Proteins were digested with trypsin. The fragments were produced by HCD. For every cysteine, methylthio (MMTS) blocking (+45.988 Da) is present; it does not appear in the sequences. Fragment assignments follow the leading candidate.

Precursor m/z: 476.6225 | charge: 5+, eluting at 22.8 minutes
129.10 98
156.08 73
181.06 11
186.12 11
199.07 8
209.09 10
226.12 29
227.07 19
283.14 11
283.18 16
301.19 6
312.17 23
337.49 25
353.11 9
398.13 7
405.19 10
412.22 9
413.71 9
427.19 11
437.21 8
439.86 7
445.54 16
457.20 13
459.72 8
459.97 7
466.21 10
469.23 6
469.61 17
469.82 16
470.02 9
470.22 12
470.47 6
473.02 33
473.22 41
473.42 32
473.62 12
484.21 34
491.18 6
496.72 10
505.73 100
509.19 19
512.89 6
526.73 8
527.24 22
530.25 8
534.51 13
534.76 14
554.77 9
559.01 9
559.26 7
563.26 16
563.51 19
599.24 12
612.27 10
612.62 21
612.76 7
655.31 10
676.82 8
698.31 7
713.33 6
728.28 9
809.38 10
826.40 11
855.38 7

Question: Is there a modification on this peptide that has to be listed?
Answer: Modified: yes (deamidation on N20).

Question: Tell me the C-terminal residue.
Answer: Histidine, symbol H.

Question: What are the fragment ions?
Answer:
y1 156.08
y3 312.17
y4 427.19
y5 484.21
y6 599.24
y7 728.28
y9^2 457.20
y10^2 505.73
y10^3 337.49
y13^2 655.31
y13^3 437.21
y18^3 612.62
b7 698.31
b8 826.40
b8^2 413.71
y10-H2O^2 496.72
b2-H2O 227.07
b4-H2O 398.13
b8-NH3 809.38
b8-NH3^2 405.19
b10-H2O^2 526.73
b12-H2O^2 612.27
b12-NH3^2 612.76
prec-H2O^5 473.02
prec-NH3^5 473.22
internal GK 186.12
internal KPG 283.18
internal PGKE 412.22
internal PGKED 527.24
prec-NH3^5+i 473.42
prec-NH3^5+2i 473.62

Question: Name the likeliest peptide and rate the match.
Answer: EDGNKPGKEDGNKPGKEDGN(deam)GVH (firm)

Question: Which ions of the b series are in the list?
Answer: b7 and b8.

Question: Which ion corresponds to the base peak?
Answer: You are looking at y10^2 at m/z 505.73, which corresponds to the last 10 residues (PGKEDGNGVH), charge 2+.

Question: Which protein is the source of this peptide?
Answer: Immunoglobulin G-binding protein A (spa, P38507, Staphylococcus aureus), residues 393 to 415.